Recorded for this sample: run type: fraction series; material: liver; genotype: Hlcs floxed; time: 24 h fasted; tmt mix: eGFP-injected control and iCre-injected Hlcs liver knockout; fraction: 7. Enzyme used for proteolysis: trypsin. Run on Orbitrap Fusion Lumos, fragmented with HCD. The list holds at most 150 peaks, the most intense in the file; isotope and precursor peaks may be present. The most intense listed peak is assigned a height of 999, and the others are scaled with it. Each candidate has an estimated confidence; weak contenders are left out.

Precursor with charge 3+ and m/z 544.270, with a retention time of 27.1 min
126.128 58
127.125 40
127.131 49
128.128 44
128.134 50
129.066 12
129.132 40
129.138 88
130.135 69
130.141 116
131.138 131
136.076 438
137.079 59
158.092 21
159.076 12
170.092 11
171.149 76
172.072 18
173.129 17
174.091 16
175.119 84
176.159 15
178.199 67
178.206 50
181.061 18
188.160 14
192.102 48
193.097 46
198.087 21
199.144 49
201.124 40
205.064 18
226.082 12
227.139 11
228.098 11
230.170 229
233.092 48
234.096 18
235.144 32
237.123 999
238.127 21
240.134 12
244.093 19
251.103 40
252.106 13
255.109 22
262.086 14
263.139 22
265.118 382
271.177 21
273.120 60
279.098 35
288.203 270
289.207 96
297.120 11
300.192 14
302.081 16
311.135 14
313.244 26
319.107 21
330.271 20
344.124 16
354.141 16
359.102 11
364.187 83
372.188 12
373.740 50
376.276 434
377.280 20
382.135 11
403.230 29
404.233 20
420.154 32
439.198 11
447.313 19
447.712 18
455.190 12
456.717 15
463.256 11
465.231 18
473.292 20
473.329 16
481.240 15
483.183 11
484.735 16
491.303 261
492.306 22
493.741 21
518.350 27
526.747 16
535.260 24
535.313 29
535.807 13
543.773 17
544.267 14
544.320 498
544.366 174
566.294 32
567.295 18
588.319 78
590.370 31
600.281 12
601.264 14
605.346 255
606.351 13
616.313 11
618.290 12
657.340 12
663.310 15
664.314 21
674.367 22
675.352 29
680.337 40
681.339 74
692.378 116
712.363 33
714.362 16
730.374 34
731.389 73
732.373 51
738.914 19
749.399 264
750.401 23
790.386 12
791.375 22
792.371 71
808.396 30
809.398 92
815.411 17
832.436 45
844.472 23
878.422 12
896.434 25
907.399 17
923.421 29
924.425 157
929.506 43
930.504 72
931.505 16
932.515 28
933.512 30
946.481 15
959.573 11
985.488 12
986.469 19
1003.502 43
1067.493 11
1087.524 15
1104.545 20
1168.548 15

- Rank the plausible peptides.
  TYVVTGNM[+15.9949]GSNDK[+229.1629] - high, 99%

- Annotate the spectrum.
  y1 at 376.276, y2 at 491.303, y3 at 605.346, y4 at 692.378, y5 at 749.399, y6 at 896.434, y8 at 1067.493, y9 at 1168.548, b2 at 265.118, b3 at 364.187, b4 at 463.256, y2-H2O at 473.292, y3-NH3 at 588.319, y4-H2O at 674.367, y4-NH3 at 675.352, y5-H2O at 731.389, y5-NH3 at 732.373, y6-CH4SO at 832.436, y6-H2O at 878.422, y7-CH4SO at 946.481, y8-CH4SO at 1003.502, y9-CH4SO at 1104.545, a2 at 237.123, precursor^3 at 544.267, TG internal at 159.076, VV-CO internal at 171.149, GN internal at 172.072, VT-CO internal at 173.129, VV internal at 199.144, VT internal at 201.124, M[+15.9949]G internal at 205.064, YV-CO internal at 235.144, TGN-H2O internal at 255.109, NM[+15.9949] internal at 262.086, YV internal at 263.139, TGN internal at 273.120, VVT internal at 300.192, GNM[+15.9949] internal at 319.107, VTGN internal at 372.188, TGNM[+15.9949] internal at 420.154, immonium Y at 136.076, cleaved tag at 230.170, tag reporter at 126.128, tag reporter at 127.125, tag reporter at 127.131, tag reporter at 128.128, tag reporter at 128.134, tag reporter at 129.132, tag reporter at 129.138, tag reporter at 130.135, tag reporter at 130.141, tag reporter at 131.138, immonium Y M+1 at 137.079, a2 M+1 at 238.127, y1 M+1 at 377.280, y2 M+1 at 492.306, y3 M+1 at 606.351, y5 M+1 at 750.401

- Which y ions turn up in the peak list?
  y1, y2, y3, y4, y5, y6, y8 and y9.

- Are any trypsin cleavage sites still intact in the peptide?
  Zero.